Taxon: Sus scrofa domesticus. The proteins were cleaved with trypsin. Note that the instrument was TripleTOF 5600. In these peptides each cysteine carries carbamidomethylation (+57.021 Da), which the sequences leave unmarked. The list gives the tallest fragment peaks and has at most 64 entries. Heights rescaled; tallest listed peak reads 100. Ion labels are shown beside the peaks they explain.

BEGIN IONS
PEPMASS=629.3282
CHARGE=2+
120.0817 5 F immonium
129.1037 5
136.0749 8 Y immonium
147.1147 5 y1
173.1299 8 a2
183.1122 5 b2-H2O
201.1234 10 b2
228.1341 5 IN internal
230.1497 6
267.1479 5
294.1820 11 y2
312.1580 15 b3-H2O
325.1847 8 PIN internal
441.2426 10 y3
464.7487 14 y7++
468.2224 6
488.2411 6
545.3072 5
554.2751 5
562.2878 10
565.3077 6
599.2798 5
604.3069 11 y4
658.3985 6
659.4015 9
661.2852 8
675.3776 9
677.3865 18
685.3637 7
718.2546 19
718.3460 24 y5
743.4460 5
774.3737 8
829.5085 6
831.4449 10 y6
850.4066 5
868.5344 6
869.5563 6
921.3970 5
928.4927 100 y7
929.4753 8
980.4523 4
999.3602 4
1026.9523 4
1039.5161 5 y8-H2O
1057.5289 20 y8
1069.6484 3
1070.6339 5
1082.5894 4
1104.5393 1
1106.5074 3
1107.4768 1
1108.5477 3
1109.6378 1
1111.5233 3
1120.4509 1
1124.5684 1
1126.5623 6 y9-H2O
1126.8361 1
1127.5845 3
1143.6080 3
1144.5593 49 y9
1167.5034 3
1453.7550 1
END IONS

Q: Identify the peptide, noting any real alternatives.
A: ISEPINYFFK
Estimated confidence: high
Next best: n/a

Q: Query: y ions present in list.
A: y1, y2, y3, y4, y5, y6, y7, y8 and y9.

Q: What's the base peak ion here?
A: That's y7 at m/z 928.4927, in other words the last 7 residues (PINYFFK), charge 1+.

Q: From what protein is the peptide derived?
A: AAA+ ATPase domain-containing protein (A0A8D1PY09), residues 764 to 773 (not unique: other genes encoding it, 16).